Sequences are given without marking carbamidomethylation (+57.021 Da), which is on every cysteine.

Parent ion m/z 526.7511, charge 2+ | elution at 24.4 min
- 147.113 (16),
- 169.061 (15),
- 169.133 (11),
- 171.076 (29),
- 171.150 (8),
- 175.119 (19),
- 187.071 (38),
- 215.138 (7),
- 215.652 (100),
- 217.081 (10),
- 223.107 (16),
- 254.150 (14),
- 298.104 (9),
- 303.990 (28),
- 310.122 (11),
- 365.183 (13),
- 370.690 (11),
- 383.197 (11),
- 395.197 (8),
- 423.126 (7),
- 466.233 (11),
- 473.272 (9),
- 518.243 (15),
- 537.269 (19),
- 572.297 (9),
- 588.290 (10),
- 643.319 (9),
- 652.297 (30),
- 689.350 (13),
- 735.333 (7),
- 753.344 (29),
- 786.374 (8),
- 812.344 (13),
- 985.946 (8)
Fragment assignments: 187.071 is b2, 652.297 is y6, 753.344 is y7, 537.269 is y5, 147.113 is y1, 169.061 is b2-H2O, 689.350 is y7-CH4SO, 466.233 is y4, 473.272 is y5-CH4SO, 395.197 is y3, 735.333 is y7-H2O
Candidate peptides:
1) EGITDAATM[+15.9949]K, very strong, 99%
Mods: oxidation on M9
Mass error: +2.0 ppm
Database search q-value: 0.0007

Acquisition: Organism: Bos taurus. Sample conditions: material: hypothalamic arcuate nucleus. The enzyme used for digestion was trypsin. The peptide ions were fragmented by HCD; the mass spectrometer was Q Exactive HF.